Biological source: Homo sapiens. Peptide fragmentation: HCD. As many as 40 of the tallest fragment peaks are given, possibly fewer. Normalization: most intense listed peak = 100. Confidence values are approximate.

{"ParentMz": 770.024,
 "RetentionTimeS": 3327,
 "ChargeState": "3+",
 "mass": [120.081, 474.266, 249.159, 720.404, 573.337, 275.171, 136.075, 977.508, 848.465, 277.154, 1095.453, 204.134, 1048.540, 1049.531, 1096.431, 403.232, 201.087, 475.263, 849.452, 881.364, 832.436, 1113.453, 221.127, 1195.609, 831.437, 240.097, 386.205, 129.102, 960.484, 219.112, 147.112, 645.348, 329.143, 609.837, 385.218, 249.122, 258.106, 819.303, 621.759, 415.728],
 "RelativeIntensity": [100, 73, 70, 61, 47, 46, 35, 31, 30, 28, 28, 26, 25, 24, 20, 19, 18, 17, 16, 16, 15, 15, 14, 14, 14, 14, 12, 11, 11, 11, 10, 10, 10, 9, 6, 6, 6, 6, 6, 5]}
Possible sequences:
* YIAGTMEDMTFAEQFVAQAGK [99%]
Molecular formula: C102H154N24O33S2
Matched intensity: 88%
Neutral mass: 2307.050 Da
Order taken from the database: Y1-I2, A3-D8, M9-T10
Interpreted peaks:
147.112	y1+
204.134	y2+
275.171	y3+
403.232	y4+
474.266	y5+
573.337	y6+
720.404	y7+
848.465	y8+
977.508	y9+
1048.540	y10+
1195.609	y11+
277.154	b2+
881.364	b8+
1113.453	b10+
129.102	y1-H2O+
385.218	y4-H2O+
386.205	y4-NH3+
831.437	y8-NH3+
960.484	y9-NH3+
1095.453	b10-H2O+
249.159	a2+
201.087	int AE
219.112	int FA
221.127	int TF-CO
240.097	int EQ-H2O
249.122	int TF
258.106	int EQ
329.143	int AEQ
120.081	imm(F)
136.075	imm(Y)
832.436	y8-NH3+ M+1